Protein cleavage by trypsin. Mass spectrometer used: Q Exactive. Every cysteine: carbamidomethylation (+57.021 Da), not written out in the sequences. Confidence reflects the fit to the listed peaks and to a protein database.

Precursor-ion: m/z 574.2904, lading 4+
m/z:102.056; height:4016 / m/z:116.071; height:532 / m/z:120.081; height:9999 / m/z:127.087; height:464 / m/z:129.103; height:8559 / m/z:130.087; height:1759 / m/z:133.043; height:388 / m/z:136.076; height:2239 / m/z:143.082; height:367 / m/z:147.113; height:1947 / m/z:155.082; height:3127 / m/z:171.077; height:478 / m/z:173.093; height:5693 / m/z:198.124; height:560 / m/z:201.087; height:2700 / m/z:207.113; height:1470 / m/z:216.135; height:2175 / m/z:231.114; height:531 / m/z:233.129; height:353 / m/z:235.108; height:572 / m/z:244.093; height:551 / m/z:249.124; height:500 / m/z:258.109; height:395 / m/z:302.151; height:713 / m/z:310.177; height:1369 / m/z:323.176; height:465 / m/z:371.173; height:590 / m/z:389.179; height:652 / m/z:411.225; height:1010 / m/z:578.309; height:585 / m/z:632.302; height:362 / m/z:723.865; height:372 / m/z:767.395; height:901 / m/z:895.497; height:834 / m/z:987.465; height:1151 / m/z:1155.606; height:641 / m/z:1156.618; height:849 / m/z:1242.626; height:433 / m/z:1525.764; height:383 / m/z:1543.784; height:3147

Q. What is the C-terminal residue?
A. Residue: lysine (K).

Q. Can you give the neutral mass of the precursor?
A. Neutral mass: 2293.132 Da; formula: (m/z − 1.00728) × 4.

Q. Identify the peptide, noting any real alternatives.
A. AEFSTSKPGFSPYKNEITYK (0.99)

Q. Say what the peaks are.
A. 147.113 y1 | 310.177 y2 | 411.225 y3 | 767.395 y6 | 895.497 y7 | 1155.606 y9 | 578.309 y9 2+ | 723.865 y12 2+ | 1543.784 y13 | 201.087 b2 | 129.103 y1-H2O | 130.087 y1-NH3 | 1525.764 y13-H2O | 173.093 a2 | 127.087 internal-PG-CO | 155.082 internal-PG | 198.124 internal-SK-H2O | 207.113 internal-FS-CO | 216.135 internal-SK | 235.108 internal-FS | 244.093 internal-NE | 302.151 internal-PGF | 632.302 internal-PYKNE | 102.056 imm(E) | 120.081 imm(F) | 136.076 imm(Y) | 1156.618 y9 M+1

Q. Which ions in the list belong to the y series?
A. y1, y2, y3, y6, y7, y9, y12 and y13.

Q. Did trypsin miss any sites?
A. The sequence shows 1: after K14.

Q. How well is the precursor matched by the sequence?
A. Calculated m/z: 574.2889; error: +2.5 ppm.

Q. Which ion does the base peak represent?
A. Ion: imm(F). m/z: 120.081. Corresponds to the immonium ion of phenylalanine.